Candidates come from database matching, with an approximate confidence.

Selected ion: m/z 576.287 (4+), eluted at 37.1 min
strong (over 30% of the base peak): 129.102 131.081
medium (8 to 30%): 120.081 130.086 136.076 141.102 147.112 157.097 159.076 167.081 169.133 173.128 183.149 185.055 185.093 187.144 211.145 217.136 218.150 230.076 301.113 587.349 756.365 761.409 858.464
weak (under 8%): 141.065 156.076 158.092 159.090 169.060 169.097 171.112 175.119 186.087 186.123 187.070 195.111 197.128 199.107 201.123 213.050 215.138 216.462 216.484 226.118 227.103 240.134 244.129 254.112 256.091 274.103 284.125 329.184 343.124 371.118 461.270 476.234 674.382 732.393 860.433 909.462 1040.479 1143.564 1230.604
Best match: SADNASPSIKTSPWQQKEEAK - fairly high
PTMs: none; Calculated mass: 2301.1237 Da; Explained intensity: 42%; Bonds covered: 8 of 20
Peak identities: 129.10 [y1-H2O], 130.09 [y1-NH3], 131.08 [a2], 141.07 [b2-H2O], 147.11 [y1], 159.08 [b2], 159.09 [W immonium], 201.12 [y2-NH3], 218.15 [y2], 256.09 [b3-H2O], 274.10 [b3], 301.11 [internal-ADN], 329.18 [y3-H2O], 371.12 [b4-NH3], 476.23 [y4], 732.39 [y6], 1143.56 [y9], 1230.60 [y10]

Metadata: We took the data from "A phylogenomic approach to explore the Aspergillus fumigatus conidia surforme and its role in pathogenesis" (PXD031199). Experimental condition: material: conidial surface peptides (trypsin shaving); medium: potato dextrose agar. Protease used: trypsin. MS instrument: Q Exactive HF.